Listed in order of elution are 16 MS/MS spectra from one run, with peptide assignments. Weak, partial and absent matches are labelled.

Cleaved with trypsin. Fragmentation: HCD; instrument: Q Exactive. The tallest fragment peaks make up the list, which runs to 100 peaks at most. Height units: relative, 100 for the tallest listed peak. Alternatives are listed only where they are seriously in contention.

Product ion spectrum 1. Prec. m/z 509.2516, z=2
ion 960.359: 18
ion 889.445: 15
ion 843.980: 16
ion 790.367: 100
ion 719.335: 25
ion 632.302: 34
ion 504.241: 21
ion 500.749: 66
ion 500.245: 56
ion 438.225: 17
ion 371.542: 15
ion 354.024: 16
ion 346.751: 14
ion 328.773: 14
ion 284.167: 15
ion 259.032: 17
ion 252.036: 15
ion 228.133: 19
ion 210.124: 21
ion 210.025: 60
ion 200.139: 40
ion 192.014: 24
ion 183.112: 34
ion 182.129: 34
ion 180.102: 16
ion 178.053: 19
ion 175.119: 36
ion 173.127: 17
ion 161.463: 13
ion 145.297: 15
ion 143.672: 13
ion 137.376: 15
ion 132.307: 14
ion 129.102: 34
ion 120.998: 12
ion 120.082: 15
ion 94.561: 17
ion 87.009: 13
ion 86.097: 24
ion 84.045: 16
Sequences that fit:
1) QVASQEAER [confident]
Mods: none
Mass error: -0.0 ppm
Share of listed intensity explained: 45%
Interpreted peaks:
- 84.045: imm(E-H2O)
- 175.119: y1
- 200.139: a2
- 210.124: b2-H2O
- 228.133: b2
- 500.245: prec-H2O(2+)
- 500.749: prec-H2O(2+) iso1
- 504.241: y4
- 632.302: y5
- 719.335: y6
- 790.367: y7
- 889.445: y8

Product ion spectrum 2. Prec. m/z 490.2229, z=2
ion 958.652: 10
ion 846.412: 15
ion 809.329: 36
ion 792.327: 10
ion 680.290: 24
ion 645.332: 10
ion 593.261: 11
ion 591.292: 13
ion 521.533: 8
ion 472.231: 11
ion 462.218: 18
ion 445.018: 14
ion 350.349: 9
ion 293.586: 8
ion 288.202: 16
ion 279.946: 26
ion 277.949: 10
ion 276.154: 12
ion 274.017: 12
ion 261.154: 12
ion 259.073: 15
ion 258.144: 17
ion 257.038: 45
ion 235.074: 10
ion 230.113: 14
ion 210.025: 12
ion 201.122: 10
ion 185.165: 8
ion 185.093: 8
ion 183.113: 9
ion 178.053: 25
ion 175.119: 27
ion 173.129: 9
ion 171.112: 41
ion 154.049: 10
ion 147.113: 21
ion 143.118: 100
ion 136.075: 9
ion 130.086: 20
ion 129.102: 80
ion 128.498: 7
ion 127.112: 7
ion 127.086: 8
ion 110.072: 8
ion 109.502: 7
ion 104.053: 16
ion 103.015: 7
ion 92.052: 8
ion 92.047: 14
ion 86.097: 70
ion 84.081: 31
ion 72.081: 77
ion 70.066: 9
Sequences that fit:
1) AVESMGEEK [possible]
2) AVESGMEEK [possible]
Interpreted peaks under the best match:
- 72.081: imm(V)
- 84.081: imm(K-NH3)
- 104.053: imm(M)
- 129.102: y1-H2O
- 130.086: y1-NH3
- 143.118: a2
- 147.113: y1
- 171.112: b2
- 258.144: y2-H2O
- 276.154: y2
- 462.218: y4
- 593.261: y5
- 680.290: y6
- 809.329: y7

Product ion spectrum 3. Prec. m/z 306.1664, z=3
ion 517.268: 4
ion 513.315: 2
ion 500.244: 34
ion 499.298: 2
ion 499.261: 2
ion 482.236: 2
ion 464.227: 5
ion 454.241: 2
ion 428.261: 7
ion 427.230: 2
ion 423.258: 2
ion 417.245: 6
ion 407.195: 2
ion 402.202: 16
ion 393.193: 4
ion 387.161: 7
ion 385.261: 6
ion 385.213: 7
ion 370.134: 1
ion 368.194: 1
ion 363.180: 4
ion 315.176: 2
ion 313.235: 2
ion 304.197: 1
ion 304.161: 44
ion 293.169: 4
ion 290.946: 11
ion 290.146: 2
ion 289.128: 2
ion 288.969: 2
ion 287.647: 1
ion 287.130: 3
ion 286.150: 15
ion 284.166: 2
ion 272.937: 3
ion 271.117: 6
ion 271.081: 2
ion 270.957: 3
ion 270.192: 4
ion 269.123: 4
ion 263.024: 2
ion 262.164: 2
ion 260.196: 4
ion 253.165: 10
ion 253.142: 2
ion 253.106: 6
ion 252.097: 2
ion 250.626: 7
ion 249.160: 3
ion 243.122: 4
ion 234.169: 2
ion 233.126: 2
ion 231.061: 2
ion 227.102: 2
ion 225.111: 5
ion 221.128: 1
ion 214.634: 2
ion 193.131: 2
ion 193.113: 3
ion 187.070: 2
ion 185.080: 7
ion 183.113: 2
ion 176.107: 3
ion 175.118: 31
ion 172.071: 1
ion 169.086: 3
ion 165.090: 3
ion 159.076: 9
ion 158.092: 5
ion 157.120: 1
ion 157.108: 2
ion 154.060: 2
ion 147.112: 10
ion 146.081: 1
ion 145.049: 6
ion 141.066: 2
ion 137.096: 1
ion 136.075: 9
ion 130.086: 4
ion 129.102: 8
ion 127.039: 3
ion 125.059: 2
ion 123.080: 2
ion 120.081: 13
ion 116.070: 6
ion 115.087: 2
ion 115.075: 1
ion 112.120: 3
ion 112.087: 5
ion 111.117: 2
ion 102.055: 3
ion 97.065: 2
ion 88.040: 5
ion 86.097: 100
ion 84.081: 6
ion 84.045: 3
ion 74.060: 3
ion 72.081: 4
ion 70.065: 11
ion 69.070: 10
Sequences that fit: no confident match

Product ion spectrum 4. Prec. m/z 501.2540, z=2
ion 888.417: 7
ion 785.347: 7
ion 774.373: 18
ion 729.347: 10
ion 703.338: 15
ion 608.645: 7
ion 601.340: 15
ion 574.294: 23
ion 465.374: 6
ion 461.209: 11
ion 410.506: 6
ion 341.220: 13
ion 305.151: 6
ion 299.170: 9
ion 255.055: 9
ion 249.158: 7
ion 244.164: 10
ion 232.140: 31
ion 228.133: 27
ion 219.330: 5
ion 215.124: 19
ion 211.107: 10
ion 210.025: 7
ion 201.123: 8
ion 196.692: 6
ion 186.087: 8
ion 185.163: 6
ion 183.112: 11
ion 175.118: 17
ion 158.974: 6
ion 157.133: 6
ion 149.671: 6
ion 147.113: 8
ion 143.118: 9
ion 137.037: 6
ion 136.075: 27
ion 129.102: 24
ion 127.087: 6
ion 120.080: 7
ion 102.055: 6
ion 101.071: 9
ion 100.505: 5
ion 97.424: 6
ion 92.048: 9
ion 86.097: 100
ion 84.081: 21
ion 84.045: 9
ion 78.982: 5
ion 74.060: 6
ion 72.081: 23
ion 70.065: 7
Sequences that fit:
1) LNAEINN(+0.98)GR [probable]
Mods: deamidation on N7
Mass error: -0.3 ppm
Share of listed intensity explained: 45%
Interpreted peaks:
- 84.045: imm(E-H2O)
- 86.097: imm(L/I)
- 102.055: imm(E)
- 175.118: y1
- 186.087: internal-NA
- 211.107: b2-NH3
- 228.133: b2
- 232.140: y2
- 299.170: b3
- 461.209: y4
- 574.294: y5
- 703.338: y6
- 774.373: y7
- 888.417: y8

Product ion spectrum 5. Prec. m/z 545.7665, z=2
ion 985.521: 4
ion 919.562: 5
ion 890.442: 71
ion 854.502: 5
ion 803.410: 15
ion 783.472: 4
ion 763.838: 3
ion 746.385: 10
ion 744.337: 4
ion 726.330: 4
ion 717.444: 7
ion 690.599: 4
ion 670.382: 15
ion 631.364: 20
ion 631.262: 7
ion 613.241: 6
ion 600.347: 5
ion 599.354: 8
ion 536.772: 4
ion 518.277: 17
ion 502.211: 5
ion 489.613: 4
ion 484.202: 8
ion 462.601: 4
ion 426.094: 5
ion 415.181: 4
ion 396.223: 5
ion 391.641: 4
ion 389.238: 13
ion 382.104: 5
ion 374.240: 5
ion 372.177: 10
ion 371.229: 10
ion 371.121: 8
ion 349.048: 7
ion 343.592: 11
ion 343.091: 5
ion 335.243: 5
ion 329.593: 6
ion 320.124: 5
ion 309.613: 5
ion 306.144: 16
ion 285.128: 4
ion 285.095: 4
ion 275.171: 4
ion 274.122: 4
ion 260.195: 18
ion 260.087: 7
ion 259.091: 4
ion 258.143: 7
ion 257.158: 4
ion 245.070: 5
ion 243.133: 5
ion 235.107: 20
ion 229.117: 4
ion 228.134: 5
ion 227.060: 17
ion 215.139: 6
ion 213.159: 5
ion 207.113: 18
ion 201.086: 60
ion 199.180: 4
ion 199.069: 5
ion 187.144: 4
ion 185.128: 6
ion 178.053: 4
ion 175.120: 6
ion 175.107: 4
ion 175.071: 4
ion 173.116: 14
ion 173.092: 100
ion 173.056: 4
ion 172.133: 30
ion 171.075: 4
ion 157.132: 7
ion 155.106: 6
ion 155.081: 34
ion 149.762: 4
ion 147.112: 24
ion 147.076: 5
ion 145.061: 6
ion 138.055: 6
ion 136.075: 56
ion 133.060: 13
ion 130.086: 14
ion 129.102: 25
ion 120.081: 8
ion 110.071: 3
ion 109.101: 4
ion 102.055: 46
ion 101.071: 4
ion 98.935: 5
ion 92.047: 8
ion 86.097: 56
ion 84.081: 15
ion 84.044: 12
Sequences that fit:
1) AESGDLEELK [confident]
Mods: none
Mass error: -0.5 ppm
Share of listed intensity explained: 49%
Interpreted peaks:
- 84.044: imm(E-H2O)
- 84.081: imm(K-NH3)
- 86.097: imm(L/I)
- 102.055: imm(E)
- 129.102: y1-H2O
- 130.086: y1-NH3
- 147.112: y1
- 173.092: a2
- 201.086: b2
- 260.087: internal-SGD
- 260.195: y2
- 371.229: y3-H2O
- 372.177: internal-LEE
- 389.238: y3
- 415.181: internal-GDLE
- 518.277: y4
- 631.364: y5
- 746.385: y6
- 803.410: y7
- 890.442: y8

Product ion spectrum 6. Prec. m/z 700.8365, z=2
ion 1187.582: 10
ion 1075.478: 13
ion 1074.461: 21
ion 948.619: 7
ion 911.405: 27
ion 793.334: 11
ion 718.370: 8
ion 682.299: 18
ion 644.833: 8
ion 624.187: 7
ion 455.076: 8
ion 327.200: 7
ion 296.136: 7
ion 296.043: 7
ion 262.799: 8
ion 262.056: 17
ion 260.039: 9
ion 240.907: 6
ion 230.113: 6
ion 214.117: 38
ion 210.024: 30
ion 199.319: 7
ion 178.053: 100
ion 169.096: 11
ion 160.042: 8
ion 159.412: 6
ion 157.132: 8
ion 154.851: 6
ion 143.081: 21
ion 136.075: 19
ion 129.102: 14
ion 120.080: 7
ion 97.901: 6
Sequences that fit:
1) AAALYTQAGDYQ(+0.98)K [likely]
Interpreted peaks:
- 129.102: y1-H2O
- 136.075: imm(Y)
- 143.081: b2
- 214.117: b3
- 327.200: b4
- 682.299: y6
- 793.334: y7-NH3
- 911.405: y8
- 1074.461: y9

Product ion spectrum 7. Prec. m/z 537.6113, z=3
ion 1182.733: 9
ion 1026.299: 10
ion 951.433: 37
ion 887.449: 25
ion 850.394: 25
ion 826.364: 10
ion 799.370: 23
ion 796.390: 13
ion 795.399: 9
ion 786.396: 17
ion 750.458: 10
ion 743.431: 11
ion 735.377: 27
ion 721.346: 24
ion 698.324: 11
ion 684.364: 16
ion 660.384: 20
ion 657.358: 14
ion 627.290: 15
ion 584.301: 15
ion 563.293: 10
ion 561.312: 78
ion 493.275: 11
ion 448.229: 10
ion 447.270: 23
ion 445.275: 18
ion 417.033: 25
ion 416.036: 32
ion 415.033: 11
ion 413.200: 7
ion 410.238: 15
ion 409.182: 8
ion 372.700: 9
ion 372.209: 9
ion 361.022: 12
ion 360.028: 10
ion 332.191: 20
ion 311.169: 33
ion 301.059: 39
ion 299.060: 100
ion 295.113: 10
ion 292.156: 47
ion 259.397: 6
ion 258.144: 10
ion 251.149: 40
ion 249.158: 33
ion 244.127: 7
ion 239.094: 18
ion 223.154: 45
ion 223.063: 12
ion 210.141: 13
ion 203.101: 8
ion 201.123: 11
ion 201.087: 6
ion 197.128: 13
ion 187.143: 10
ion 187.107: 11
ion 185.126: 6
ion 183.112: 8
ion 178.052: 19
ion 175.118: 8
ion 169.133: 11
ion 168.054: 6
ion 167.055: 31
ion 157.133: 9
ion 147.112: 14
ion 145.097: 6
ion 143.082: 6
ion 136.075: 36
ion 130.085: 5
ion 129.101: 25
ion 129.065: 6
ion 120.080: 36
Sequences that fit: no confident match

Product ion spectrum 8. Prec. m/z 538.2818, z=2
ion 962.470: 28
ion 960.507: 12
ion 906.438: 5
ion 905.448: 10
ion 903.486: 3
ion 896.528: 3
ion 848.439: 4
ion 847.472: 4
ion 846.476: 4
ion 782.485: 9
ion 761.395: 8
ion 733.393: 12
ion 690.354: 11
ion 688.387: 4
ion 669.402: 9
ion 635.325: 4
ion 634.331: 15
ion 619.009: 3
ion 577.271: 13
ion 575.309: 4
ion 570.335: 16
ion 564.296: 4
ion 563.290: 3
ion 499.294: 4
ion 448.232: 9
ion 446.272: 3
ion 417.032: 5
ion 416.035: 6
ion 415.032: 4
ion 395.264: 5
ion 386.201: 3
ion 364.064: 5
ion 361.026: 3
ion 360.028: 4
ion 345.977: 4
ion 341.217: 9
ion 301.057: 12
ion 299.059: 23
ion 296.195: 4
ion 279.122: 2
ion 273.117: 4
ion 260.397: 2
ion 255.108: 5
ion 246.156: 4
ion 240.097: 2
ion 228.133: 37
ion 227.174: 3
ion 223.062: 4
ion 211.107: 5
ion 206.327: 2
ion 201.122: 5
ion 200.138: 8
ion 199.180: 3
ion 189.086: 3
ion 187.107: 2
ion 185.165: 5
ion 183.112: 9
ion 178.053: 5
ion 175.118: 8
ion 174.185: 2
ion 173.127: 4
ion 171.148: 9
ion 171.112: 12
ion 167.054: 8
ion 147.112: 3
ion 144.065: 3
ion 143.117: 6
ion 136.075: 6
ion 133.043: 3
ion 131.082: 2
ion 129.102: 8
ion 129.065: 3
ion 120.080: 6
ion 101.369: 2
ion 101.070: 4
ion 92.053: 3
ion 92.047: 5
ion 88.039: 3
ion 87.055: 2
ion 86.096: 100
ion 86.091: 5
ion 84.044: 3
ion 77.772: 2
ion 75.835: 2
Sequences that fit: none found

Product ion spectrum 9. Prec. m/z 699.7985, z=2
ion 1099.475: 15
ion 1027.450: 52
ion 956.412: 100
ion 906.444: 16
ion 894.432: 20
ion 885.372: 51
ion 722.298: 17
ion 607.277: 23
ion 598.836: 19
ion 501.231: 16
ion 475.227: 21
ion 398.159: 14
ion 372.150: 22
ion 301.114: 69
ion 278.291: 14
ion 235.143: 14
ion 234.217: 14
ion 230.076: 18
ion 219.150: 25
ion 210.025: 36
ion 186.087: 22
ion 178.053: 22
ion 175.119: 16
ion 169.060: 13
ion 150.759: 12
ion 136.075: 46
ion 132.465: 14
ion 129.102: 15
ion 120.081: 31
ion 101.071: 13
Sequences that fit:
1) ANDAAAYDDW(+31.99)VR [probable]
Mods: dioxidation on W10
Mass error: -1.7 ppm
Share of listed intensity explained: 60%
Interpreted peaks:
- 136.075: imm(Y)
- 169.060: b2-NH3
- 175.119: y1
- 186.087: b2
- 230.076: internal-ND
- 301.114: b3
- 372.150: b4
- 475.227: y3-NH3
- 607.277: y4
- 722.298: y5
- 885.372: y6
- 956.412: y7
- 1027.450: y8

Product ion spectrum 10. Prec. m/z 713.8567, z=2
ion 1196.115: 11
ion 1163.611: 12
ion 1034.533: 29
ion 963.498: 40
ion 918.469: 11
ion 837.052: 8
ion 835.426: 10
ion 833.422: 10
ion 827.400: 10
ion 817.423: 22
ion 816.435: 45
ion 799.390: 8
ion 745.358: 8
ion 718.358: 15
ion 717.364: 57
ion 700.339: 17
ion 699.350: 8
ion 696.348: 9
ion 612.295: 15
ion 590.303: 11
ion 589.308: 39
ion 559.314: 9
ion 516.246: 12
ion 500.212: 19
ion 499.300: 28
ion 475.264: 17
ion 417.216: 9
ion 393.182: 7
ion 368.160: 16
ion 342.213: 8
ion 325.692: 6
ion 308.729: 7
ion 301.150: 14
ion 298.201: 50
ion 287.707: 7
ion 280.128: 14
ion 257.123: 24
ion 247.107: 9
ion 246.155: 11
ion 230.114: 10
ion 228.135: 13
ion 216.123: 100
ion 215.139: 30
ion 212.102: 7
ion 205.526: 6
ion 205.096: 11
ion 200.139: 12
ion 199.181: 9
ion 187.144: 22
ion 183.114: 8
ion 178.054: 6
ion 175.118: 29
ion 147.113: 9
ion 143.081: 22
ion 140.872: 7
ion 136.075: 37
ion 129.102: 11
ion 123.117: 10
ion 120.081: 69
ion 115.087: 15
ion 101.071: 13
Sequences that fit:
1) YTQAFVQNTQAR [confident]
Mods: none
Mass error: -0.9 ppm
Share of listed intensity explained: 39%
Interpreted peaks:
- 101.071: imm(Q)
- 120.081: imm(F)
- 136.075: imm(Y)
- 175.118: y1
- 246.155: y2
- 247.107: b2-H2O
- 301.150: internal-TQA
- 393.182: b3
- 475.264: y4
- 589.308: y5
- 699.350: y6-H2O
- 700.339: y6-NH3
- 717.364: y6
- 816.435: y7
- 963.498: y8
- 1034.533: y9

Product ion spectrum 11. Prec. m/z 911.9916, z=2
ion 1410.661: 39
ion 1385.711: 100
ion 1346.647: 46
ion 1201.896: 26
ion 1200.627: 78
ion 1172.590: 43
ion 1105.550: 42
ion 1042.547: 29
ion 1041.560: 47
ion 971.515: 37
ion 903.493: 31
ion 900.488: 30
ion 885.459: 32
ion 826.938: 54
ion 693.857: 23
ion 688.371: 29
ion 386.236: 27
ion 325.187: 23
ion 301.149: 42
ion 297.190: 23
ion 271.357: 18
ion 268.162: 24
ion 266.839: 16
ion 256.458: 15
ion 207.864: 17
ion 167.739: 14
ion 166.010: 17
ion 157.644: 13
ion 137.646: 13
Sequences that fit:
1) IGPGIGQGTAAGQAVEGIAR [probable]
Mods: none
Mass error: -0.6 ppm
Share of listed intensity explained: 47%
Interpreted peaks:
- 268.162: b3
- 297.190: a4
- 301.149: internal-GTAA
- 325.187: b4
- 826.938: y18(2+)
- 900.488: y9
- 971.515: y10
- 1042.547: y11
- 1200.627: y13
- 1385.711: y15

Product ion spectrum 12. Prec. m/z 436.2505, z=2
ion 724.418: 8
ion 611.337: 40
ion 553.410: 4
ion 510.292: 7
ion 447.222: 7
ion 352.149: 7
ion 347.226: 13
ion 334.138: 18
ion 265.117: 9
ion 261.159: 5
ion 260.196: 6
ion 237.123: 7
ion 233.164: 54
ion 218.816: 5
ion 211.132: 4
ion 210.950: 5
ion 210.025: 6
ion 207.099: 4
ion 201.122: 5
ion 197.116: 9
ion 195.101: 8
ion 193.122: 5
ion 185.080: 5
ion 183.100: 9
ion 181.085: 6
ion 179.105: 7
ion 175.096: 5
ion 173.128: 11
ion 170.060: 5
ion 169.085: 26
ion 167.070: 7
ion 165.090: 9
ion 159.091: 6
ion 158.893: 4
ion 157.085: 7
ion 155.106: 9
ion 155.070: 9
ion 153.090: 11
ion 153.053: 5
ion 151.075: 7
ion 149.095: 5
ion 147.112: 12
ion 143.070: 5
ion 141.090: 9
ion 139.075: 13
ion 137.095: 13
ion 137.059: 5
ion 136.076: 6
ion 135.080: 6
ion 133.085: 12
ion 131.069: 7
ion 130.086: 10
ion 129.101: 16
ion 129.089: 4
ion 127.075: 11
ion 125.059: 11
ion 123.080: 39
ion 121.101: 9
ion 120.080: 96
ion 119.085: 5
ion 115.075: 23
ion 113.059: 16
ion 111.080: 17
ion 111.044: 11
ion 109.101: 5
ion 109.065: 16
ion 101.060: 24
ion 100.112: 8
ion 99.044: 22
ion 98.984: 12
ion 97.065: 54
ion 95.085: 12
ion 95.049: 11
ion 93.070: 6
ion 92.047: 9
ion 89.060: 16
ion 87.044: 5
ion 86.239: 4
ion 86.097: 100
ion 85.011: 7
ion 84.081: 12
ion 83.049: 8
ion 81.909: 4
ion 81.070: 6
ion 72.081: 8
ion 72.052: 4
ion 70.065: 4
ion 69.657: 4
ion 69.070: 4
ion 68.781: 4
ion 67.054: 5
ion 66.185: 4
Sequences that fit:
1) FITYSIK [probable]
Mods: none
Mass error: +1.5 ppm
Share of listed intensity explained: 36%
Interpreted peaks:
- 84.081: imm(K-NH3)
- 86.097: imm(L/I)
- 120.080: imm(F)
- 129.101: y1-H2O
- 130.086: y1-NH3
- 136.076: imm(Y)
- 147.112: y1
- 233.164: a2
- 260.196: y2
- 261.159: b2
- 334.138: internal-TYS-H2O
- 347.226: y3
- 352.149: internal-TYS
- 510.292: y4
- 611.337: y5
- 724.418: y6

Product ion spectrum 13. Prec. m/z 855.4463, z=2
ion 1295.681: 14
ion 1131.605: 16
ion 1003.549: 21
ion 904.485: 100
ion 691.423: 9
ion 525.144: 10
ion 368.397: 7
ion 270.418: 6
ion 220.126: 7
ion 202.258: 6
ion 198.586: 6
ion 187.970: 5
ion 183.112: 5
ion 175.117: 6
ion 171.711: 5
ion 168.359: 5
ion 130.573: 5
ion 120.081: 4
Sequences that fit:
1) IGGSTYQVPIEVSGFR [probable]
Mods: none
Mass error: -0.2 ppm
Share of listed intensity explained: 62%
Interpreted peaks:
- 120.081: imm(F)
- 175.117: y1
- 904.485: y8
- 1003.549: y9
- 1131.605: y10

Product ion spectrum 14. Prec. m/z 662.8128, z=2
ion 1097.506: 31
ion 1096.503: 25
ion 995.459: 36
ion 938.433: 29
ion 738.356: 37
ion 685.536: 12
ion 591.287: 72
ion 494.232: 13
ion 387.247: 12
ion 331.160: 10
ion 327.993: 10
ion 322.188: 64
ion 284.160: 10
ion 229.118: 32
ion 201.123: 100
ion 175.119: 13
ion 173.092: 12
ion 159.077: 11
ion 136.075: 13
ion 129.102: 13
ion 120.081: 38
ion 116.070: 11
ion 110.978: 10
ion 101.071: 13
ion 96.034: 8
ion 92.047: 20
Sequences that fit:
1) DITGGE(+14.02)FPGDFR [probable]
Mods: methylation on E6
Mass error: +1.1 ppm
Share of listed intensity explained: 77%
Interpreted peaks:
- 120.081: imm(F)
- 159.077: internal-TG
- 175.119: y1
- 201.123: a2
- 229.118: b2
- 322.188: y2
- 494.232: y4
- 591.287: y5
- 738.356: y6
- 938.433: y8
- 995.459: y9
- 1096.503: y10
- 1097.506: y10 iso1

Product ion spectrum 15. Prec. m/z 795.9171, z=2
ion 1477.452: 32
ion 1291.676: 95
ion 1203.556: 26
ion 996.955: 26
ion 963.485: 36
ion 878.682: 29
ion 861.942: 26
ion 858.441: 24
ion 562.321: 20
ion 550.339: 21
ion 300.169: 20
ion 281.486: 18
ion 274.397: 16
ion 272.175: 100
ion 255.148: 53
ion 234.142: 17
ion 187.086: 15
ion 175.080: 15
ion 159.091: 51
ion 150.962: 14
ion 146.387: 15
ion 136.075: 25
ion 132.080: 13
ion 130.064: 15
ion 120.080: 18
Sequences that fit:
1) WLGGTLTNWKTVSQ [possible]
Interpreted peaks:
- 159.091: imm(W)
- 272.175: a2
- 300.169: b2
- 562.321: y5
- 963.485: y8
- 1291.676: y12

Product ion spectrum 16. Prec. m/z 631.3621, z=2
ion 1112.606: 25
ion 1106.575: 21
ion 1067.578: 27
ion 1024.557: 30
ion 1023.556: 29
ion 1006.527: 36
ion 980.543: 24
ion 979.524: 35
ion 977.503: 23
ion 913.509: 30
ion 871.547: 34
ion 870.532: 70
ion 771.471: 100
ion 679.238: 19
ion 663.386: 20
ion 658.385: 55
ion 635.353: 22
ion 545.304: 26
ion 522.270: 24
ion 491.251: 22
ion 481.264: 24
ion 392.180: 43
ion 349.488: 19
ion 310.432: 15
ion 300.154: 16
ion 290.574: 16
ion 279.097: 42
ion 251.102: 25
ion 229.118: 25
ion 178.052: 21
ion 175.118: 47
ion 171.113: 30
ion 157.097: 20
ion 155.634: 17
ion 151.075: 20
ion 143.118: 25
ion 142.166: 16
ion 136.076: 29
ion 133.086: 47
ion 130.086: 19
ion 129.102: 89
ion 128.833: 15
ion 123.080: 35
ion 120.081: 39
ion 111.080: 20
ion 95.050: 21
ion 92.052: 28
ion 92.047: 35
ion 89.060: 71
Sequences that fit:
1) YDIVLIQE(+14.02)VR [probable]
Mods: methylation on E8
Mass error: +1.5 ppm
Share of listed intensity explained: 30%
Interpreted peaks:
- 136.076: imm(Y)
- 175.118: y1
- 251.102: a2
- 279.097: b2
- 392.180: b3
- 491.251: b4
- 545.304: y4
- 658.385: y5
- 771.471: y6
- 870.532: y7